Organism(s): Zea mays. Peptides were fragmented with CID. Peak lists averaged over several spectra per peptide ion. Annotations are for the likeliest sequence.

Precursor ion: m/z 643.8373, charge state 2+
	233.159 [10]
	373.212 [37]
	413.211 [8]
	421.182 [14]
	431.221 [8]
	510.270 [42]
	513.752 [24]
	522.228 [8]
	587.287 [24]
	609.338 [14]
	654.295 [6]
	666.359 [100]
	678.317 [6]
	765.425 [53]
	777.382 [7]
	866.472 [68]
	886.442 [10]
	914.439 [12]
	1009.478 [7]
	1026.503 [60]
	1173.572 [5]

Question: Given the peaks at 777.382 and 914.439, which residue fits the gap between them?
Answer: It works out to 137.057, which fits histidine (H) (residue mass 137.059).

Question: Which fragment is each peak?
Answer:
373.212,y(3) +PTR
510.270,y(4) +H
609.338,y(5) +V
666.359,y(6) +G
765.425,y(7) +V
866.472,y(8) +T
1026.503,y(9) +C[Carbamidomethyl]
513.752,y(9) 2+
1173.572,y(10) +F
587.287,y(10) 2+
421.182,b(3) +LFC[Carbamidomethyl]
522.228,b(4) +T
678.317,b(6) +VG
777.382,b(7) +V
914.439,b(8) +H
1009.478,y(9)-NH3
233.159,a(2)
886.442,a(8)

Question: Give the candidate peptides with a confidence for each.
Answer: LFC[Carbamidomethyl]TVGVHPTR
Probability: 99%
Close rivals: n/a